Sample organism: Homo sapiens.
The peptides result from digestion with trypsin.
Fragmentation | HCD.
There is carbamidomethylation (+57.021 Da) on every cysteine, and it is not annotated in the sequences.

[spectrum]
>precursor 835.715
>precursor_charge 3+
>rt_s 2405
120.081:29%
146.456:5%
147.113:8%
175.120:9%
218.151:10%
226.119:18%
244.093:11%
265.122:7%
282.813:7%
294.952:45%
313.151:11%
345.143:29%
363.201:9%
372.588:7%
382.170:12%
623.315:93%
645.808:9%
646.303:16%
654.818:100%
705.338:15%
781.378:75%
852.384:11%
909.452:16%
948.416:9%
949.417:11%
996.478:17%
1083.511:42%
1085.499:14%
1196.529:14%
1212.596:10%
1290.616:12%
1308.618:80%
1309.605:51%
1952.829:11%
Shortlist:
1. QDTPSSFGQFTPQSSQGTPYTSR isolated at M+1, 90%
Calculated mass: 2503.1252 Da
Intensity explained: 77%
Backbone bonds with an ion: 12 of 22
Protein: Histone-lysine N-methyltransferase SETD1A (SETD1A, O15047)
Protein positions: 254-276
Species: Homo sapiens
Residues whose order the peaks leave open: Q1-D2, P4-Q9, P12-Q13, G17-T18, P19-Y20, T21-S22
Identified fragments:
| m/z | ion |
|---|---|
| 120.081 | immonium F |
| 175.120 | y1 |
| 226.119 | int(PQ) |
| 244.093 | b2 |
| 265.122 | int(YT) |
| 313.151 | int(PQS) |
| 345.143 | b3 |
| 363.201 | y3 |
| 623.315 | y5 |
| 645.808 | y12-H2O++ |
| 646.303 | y12-NH3++ |
| 654.818 | y12++ |
| 705.338 | y13++ |
| 781.378 | y7 |
| 909.452 | y8 |
| 948.416 | b9 |
| 949.417 | b9 13C |
| 996.478 | y9 |
| 1083.511 | y10 |
| 1196.529 | b11 |
| 1290.616 | y12-H2O |
| 1308.618 | y12 |